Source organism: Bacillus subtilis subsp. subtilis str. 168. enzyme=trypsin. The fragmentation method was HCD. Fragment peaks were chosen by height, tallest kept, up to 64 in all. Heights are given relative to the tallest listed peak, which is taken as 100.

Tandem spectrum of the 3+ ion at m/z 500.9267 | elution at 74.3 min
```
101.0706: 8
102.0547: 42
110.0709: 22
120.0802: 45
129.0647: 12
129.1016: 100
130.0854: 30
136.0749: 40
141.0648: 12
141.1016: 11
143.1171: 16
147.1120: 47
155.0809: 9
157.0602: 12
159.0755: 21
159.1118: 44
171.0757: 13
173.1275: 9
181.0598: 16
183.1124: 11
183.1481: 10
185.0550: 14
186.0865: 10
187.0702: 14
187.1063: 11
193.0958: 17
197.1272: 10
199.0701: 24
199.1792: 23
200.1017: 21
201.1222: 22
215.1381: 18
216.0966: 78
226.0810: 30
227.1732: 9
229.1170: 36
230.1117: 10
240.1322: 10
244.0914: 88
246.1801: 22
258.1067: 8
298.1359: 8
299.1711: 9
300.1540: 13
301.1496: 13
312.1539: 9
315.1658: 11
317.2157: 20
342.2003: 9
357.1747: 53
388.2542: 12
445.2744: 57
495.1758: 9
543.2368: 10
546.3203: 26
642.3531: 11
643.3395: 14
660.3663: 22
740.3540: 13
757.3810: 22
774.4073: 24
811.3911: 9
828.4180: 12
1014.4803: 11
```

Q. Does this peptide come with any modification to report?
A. Nope.

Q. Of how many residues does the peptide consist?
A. The peptide is 15 residues long.

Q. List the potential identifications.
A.
- NEILDAANNTGAAVK: 99%

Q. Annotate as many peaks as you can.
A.
- int(GA-CO), 101.0706
- imm E, 102.0547
- int(GA), 129.0647
- y1-H2O, 129.1016
- y1-NH3, 130.0854
- int(TG-H2O), 141.0648
- y1, 147.1120
- int(TG), 159.0755
- y3^2, 159.1118
- int(AN), 186.0865
- int(DA), 187.0702
- int(IL-CO), 199.1792
- int(GAA), 200.1017
- int(LD-CO), 201.1222
- a2, 216.0966
- b2-H2O, 226.0810
- int(IL), 227.1732
- int(LD), 229.1170
- int(TGA), 230.1117
- b2, 244.0914
- y2, 246.1801
- int(DAA), 258.1067
- int(GAAV), 299.1711
- int(LDA), 300.1540
- int(TGAA), 301.1496
- y3, 317.2157
- int(ILD), 342.2003
- b3, 357.1747
- y4, 388.2542
- y5, 445.2744
- y6, 546.3203
- y7-H2O, 642.3531
- y7-NH3, 643.3395
- y7, 660.3663
- y8-NH3, 757.3810
- y8, 774.4073
- y9-NH3, 828.4180
- y11-NH3, 1014.4803

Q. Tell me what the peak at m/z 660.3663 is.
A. m/z: 660.3663 | Ion: y7 | Description: the last 7 residues (NTGAAVK), charge 1+

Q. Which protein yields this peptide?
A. Small ribosomal subunit protein uS7 (rpsG, P21469), residues 122 to 136.

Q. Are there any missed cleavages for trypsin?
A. No missed cleavages.

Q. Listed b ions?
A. b2 and b3.